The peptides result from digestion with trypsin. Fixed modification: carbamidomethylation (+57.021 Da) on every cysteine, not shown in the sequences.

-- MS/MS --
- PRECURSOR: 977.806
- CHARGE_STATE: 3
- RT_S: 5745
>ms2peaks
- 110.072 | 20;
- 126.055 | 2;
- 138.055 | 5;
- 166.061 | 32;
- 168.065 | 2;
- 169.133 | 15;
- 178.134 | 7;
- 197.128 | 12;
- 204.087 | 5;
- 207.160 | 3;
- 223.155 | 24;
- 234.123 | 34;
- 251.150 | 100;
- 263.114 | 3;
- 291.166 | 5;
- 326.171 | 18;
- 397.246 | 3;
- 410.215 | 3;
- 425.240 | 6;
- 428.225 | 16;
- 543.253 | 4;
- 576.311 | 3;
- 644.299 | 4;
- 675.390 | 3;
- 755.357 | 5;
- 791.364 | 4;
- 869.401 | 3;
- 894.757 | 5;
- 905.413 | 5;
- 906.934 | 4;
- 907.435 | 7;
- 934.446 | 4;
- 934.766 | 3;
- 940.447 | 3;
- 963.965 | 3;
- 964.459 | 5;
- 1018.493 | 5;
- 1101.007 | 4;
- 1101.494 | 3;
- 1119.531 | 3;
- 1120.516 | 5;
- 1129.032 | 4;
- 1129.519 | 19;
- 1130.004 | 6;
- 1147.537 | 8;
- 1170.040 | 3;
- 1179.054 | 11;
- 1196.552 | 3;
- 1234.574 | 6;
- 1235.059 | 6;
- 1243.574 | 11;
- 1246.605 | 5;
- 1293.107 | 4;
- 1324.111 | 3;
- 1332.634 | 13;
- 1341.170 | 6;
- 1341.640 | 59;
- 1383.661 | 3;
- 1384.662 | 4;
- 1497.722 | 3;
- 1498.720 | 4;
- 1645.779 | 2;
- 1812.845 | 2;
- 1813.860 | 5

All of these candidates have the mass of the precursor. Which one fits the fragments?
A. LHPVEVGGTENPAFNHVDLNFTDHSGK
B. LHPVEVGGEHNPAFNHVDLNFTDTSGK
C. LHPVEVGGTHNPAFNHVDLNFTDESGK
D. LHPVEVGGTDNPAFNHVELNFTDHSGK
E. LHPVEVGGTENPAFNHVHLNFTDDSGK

Option D. b and y ions matched: 11 for A, 7 for B, 5 for C, 19 for D and 5 for E.

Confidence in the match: secure
Assigned peaks: 291.166 = y3 | 428.225 = y4 | 543.253 = y5 | 644.299 = y6 | 791.364 = y7 | 905.413 = y8 | 1018.493 = y9 | 1147.537 = y10 | 1246.605 = y11 | 1383.661 = y12 | 1497.722 = y13 | 1812.845 = y16 | 906.934 = y16++ | 963.965 = y17++ | 1129.032 = y21++ | 251.150 = b2 | 576.311 = b5 | 675.390 = b6 | 1119.531 = b11 | 410.215 = y4-H2O | 1129.519 = y10-H2O | 1120.516 = y21-NH3++ | 1170.040 = y22-NH3++ | 1234.574 = y23-NH3++ | 1332.634 = y25-NH3++ | 1243.574 = b23-H2O++ | 1384.662 = b26-NH3++ | 223.155 = a2 | 169.133 = int PV-CO | 197.128 = int PV | 326.171 = int PVE | 425.240 = int PVEV | 110.072 = imm. H | 907.435 = y16++ isotope | 964.459 = y17++ isotope | 1498.720 = y13 isotope